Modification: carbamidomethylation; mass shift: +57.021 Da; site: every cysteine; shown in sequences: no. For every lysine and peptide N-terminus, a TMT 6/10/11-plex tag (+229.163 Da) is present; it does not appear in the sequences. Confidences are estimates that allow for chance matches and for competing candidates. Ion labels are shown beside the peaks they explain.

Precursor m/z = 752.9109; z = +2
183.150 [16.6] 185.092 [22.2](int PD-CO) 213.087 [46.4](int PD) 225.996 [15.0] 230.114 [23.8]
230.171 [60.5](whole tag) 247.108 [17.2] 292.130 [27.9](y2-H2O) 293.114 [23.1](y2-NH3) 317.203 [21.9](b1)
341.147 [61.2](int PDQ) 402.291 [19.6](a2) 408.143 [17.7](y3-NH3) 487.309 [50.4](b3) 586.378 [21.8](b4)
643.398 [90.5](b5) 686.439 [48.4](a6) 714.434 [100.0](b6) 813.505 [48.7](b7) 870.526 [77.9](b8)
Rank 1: SLGVGAVGLPDQY
Certainty: 98%
Molecular formula: C65[13C]4H110N15[15N]O21 | Mass error: -4.2 ppm | Share of listed intensity explained: 91% | Cleavages seen: 7 of 12 | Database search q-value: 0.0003 | Protein: Glycine N-methyltransferase (gnmt, Q6P607) | Position in protein: 10-22 | Protein's organism: Danio rerio | Neutral mass: 1503.807 Da | Residues whose order the peaks leave open: L2-G3, L9-Y13

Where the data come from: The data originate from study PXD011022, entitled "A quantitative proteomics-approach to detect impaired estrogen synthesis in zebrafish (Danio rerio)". Organism(s): Danio rerio. Zebrafish were exposed for 21 days to the aromatase inhibitor fadrozole at 0, 0.1, 1 and 10 µg/L in a fish short-term reproduction assay to link aromatase inhibition with reproductive effects. Liver and gonad proteomes of each sex were quantified by TMT-6plex, with the dose groups and replicates pooled into one multiplexed run per tissue. Conditions of this sample: material: liver; time: 21 days exposure. The protease used was trypsin. Instrument of acquisition: Q Exactive.